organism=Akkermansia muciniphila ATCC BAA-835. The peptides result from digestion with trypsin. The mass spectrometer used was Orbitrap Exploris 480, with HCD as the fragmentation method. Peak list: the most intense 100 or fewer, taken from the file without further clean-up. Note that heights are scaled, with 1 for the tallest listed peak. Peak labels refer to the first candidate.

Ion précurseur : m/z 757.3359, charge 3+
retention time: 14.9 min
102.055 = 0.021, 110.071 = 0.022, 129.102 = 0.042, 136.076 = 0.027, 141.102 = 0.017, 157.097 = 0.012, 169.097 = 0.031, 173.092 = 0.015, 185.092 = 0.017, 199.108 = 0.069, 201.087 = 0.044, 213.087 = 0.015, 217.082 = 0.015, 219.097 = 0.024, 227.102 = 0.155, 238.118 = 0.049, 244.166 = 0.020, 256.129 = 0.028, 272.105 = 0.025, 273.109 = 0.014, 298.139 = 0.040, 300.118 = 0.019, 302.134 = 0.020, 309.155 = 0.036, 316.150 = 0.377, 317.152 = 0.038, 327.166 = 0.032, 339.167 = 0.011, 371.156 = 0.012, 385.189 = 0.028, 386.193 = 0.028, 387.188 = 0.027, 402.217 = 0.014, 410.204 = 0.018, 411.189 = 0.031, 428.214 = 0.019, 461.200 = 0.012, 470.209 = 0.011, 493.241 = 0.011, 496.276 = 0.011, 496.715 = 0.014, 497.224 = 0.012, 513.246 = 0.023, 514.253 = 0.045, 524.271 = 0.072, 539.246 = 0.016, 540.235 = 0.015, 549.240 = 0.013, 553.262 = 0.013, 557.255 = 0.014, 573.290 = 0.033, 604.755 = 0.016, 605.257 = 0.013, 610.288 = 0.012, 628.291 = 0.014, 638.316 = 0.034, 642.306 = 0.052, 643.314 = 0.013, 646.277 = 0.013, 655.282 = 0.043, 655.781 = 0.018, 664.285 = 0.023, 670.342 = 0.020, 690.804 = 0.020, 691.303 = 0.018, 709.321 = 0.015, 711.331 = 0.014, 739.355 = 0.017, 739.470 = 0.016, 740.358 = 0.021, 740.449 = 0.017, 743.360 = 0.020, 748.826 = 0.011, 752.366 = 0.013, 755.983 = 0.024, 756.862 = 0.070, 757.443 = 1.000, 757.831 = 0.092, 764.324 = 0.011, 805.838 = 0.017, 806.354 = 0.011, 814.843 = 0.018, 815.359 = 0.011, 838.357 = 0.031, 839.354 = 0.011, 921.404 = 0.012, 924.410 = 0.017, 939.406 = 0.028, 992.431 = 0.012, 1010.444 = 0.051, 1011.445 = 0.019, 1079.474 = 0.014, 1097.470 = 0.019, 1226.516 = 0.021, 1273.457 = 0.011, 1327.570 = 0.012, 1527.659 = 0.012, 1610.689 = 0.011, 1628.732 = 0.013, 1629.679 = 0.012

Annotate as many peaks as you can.
* 102.055 = E immonium
* 136.076 = Y immonium
* 141.102 = PA-CO internal
* 169.097 = PA internal
* 173.092 = TA internal
* 199.108 = TP internal
* 201.087 = y2-H2O
* 217.082 = SE internal
* 219.097 = y2
* 227.102 = PE internal
* 238.118 = b4-H2O++
* 256.129 = PAS internal
* 298.139 = y3-H2O
* 302.134 = ETA internal
* 316.150 = y3
* 317.152 = y3 M+1
* 327.166 = PASA internal
* 387.188 = y4
* 461.200 = b8-H2O++
* 470.209 = b8++
* 493.241 = b4
* 496.715 = b9-H2O++
* 540.235 = b10-H2O++
* 549.240 = b10++
* 553.262 = PASAPE internal
* 604.755 = b11-H2O++
* 605.257 = b11-H2O++ M+1
* 642.306 = y7
* 643.314 = y7 M+1
* 655.282 = b12-H2O++
* 655.781 = b12-H2O++ M+1
* 664.285 = b12++
* 690.804 = b13-H2O++
* 691.303 = b13-H2O++ M+1
* 709.321 = b6
* 743.360 = y8
* 764.324 = b14++
* 805.838 = b15-H2O++
* 814.843 = b15++
* 838.357 = b7
* 839.354 = b7 M+1
* 939.406 = b8
* 992.431 = b9-H2O
* 1010.444 = b9
* 1011.445 = b9 M+1
* 1097.470 = b10
* 1226.516 = b11
* 1327.570 = b12
* 1610.689 = b15-H2O

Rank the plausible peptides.
YSNKSEETASETAETPASAPEA
Reliability: secure, 99%